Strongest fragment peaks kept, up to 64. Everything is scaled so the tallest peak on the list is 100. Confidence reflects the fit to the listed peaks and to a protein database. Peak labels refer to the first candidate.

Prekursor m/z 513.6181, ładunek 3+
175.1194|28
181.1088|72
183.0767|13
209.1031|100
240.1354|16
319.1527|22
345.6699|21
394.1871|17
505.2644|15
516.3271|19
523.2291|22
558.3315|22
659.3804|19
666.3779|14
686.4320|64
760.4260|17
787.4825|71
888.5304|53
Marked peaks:
516.3271	y4
686.4320	y6 +GI
787.4825	y7 +T
888.5304	y8 +T
209.1031	b2 +HA
394.1871	b4 +QG
523.2291	b5 +E
319.1527	b3-H2O
181.1088	a2
Candidates, best first:
  HAQGEKTTGINVRK - 0.99
Elemental formula: C64H111N23O21
Monoisotopic mass: 1537.8325 Da
Precursor mass error: -0.0 ppm
Matched intensity: 73%
Backbone bonds with an ion: 7 of 13
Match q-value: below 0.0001
Observed mass: 1537.832 Da

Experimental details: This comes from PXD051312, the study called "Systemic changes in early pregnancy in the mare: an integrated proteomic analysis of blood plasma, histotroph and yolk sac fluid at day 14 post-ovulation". Sample species: Equus caballus. Plasma lysed in Na2CO3 with inhibitors, sonicated, urea/thiourea denatured, reduced (DTT), alkylated (iodoacetamide), Lys-C/trypsin digested, lipids precipitated with formic acid, desalted; processed in batches of 12; LC-MS/MS on Orbitrap (Exactive Plus / Exploris 480). Digest: trypsin. Fragmentation | HCD.